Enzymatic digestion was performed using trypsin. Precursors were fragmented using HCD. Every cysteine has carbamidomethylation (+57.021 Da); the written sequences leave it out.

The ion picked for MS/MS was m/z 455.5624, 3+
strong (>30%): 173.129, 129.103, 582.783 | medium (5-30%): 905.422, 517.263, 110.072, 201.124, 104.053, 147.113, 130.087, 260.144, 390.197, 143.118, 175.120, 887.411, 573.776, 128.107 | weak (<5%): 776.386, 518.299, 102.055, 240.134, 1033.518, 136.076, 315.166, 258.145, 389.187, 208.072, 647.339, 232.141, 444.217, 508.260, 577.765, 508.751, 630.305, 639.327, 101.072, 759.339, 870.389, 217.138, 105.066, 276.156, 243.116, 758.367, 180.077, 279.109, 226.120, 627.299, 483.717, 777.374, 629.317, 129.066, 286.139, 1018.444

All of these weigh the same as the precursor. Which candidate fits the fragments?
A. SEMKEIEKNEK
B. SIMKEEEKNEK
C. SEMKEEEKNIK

Option B: SIMKEEEKNEK.

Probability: 0.99
Ions assigned:
  147.113 y1
  276.156 y2
  390.197 y3
  518.299 y4
  647.339 y5
  776.386 y6
  905.422 y7
  1033.518 y8
  517.263 y8²⁺
  582.783 y9²⁺
  639.327 y10²⁺
  201.124 b2
  129.103 y1-H2O
  130.087 y1-NH3
  258.145 y2-H2O
  630.305 y5-NH3
  315.166 y5-H2O²⁺
  758.367 y6-H2O
  887.411 y7-H2O
  508.260 y8-H2O²⁺
  508.751 y8-NH3²⁺
  573.776 y9-H2O²⁺
  173.129 a2
  260.144 int MK
  389.187 int MKE
  102.055 immonium E
  104.053 immonium M